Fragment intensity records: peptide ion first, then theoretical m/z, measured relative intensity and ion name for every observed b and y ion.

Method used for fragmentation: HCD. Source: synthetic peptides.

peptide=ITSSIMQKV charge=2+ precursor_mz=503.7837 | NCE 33
BEGIN PEAKS
118.086 [4] y1
215.139 [70] b2
246.181 [61] y2
309.686 [2] y5++
374.240 [30] y3
389.203 [16] b4
445.244 [1] b8++
447.242 [1] y8++
505.280 [51] y4
618.364 [19] y5
705.396 [24] y6
792.428 [100] y7
893.476 [75] y8
END PEAKS

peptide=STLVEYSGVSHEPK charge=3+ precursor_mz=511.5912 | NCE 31
BEGIN PEAKS
147.113 [7] y1
189.087 [65] b2
244.166 [73] y2
255.637 [2] y4++
299.153 [7] y5++
302.171 [17] b3
348.687 [4] y6++
373.208 [8] y3
377.198 [12] y7++
401.239 [5] b4
420.714 [26] y8++
502.246 [64] y9++
530.282 [2] b5
566.767 [77] y10++
597.299 [66] y5
616.301 [96] y11++
672.843 [46] y12++
696.367 [12] y6
723.367 [4] y13++
753.389 [57] y7
840.421 [100] y8
1003.484 [75] y9
1132.527 [56] y10
1231.595 [5] y11
END PEAKS

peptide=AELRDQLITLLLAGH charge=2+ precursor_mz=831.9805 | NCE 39
BEGIN PEAKS
156.077 [100] y1
201.087 [4] b2
213.098 [68] y2
284.135 [30] y3
397.219 [12] y4
413.725 [4] b7++
470.272 [7] b4
510.303 [4] y5
520.790 [12] b9++
585.299 [9] b5
713.358 [8] b6
826.442 [18] b7
939.526 [9] b8
1040.573 [17] b9
1153.658 [19] b10
1266.742 [17] b11
1379.826 [10] b12
1450.863 [7] b13
1507.884 [9] b14
END PEAKS

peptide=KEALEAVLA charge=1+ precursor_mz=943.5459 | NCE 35
BEGIN PEAKS
203.139 [7] y2
258.145 [38] b2
302.207 [1] y3
329.182 [45] b3
442.266 [44] b4
571.309 [48] b5
642.346 [96] b6
741.414 [100] b7
854.498 [34] b8
END PEAKS

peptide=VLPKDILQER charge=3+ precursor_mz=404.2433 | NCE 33
BEGIN PEAKS
175.119 [32] y1
213.160 [11] b2
304.162 [9] y2
432.220 [31] y3
451.259 [18] y7++
499.785 [27] y8++
545.304 [28] y4
553.334 [4] b5
658.388 [34] y5
666.419 [3] b6
773.415 [100] y6
901.510 [32] y7
END PEAKS

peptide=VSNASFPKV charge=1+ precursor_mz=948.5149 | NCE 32
BEGIN PEAKS
187.108 [2] b2
246.181 [19] y2
301.151 [9] b3
343.234 [100] y3
372.188 [10] b4
459.220 [9] b5
490.302 [25] y4
577.334 [11] y5
606.288 [10] b6
648.372 [5] y6
762.414 [4] y7
831.436 [2] b8
849.446 [10] y8
END PEAKS

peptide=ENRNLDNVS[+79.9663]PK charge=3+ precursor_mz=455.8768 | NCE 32
BEGIN PEAKS
147.113 [29] y1
244.166 [71] y2
257.622 [10] b4++
400.194 [21] b3
411.164 [22] y3
510.232 [6] y4
514.237 [100] b4
618.790 [5] y10++
624.275 [45] y5
739.302 [19] y6
742.348 [12] b6
852.386 [5] y7
856.391 [7] b7
966.429 [13] y8
END PEAKS

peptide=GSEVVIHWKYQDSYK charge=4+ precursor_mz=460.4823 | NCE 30
BEGIN PEAKS
145.061 [28] b2
147.113 [22] y1
310.176 [14] y2
397.208 [22] y3
402.182 [4] y6++
418.868 [25] y9+++
456.563 [19] y10+++
466.230 [5] y7++
489.586 [29] y11+++
512.235 [13] y4
522.609 [33] y12+++
559.269 [29] y8++
627.799 [100] y9++
640.294 [12] y5
684.341 [55] y10++
733.875 [46] y11++
783.409 [8] y12++
803.357 [31] y6
931.452 [20] y7
1117.531 [25] y8
1254.590 [2] y9
END PEAKS

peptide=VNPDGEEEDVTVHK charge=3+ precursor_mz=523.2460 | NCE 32
BEGIN PEAKS
147.113 [10] y1
214.119 [50] b2
242.648 [2] y4++
284.172 [36] y2
292.182 [6] y5++
349.695 [3] y6++
383.240 [10] y3
414.217 [1] y7++
478.738 [3] y8++
484.288 [30] y4
571.770 [10] y10++
583.356 [15] y5
612.262 [2] b6
629.283 [11] y11++
677.810 [100] y12++
698.383 [17] y6
734.831 [3] y13++
827.426 [12] y7
956.468 [13] y8
1085.511 [2] y9
1142.532 [14] y10
1257.559 [11] y11
END PEAKS

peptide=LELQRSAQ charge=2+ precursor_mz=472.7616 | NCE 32
BEGIN PEAKS
147.076 [12] y1
218.114 [1] y2
243.134 [32] b2
351.698 [2] y6++
356.218 [2] b3
461.247 [12] y4
589.305 [32] y5
640.378 [3] b5
702.389 [100] y6
727.410 [3] b6
798.447 [6] b7
831.432 [34] y7
END PEAKS

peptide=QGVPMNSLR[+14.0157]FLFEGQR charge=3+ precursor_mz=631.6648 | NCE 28
BEGIN PEAKS
186.087 [9] b2
285.156 [17] b3
360.199 [3] y3
489.242 [2] y4
590.335 [2] y9++
633.851 [4] y10++
636.310 [3] y5
690.873 [13] y11++
756.393 [11] y12++
804.919 [100] y13++
854.454 [6] y14++
882.964 [5] y15++
END PEAKS

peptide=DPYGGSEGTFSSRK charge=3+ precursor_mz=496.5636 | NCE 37
BEGIN PEAKS
147.113 [9] y1
213.087 [37] b2
239.143 [4] y4++
303.214 [5] y2
312.677 [13] y5++
363.201 [4] y6++
376.150 [10] b3
390.246 [24] y3
391.711 [11] y7++
433.172 [5] b4
456.233 [5] y8++
477.278 [100] y4
490.193 [6] b5
499.749 [10] y9++
528.259 [7] y10++
556.770 [24] y11++
577.225 [6] b6
624.346 [74] y5
638.302 [7] y12++
706.268 [1] b7
725.394 [23] y6
763.289 [2] b8
782.416 [59] y7
911.458 [12] y8
998.490 [5] y9
1055.512 [5] y10
1112.533 [10] y11
END PEAKS

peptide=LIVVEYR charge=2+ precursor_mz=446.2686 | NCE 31
BEGIN PEAKS
175.119 [9] y1
227.175 [25] b2
326.244 [2] b3
338.182 [27] y2
467.225 [13] y3
566.293 [31] y4
665.362 [100] y5
778.446 [9] y6
END PEAKS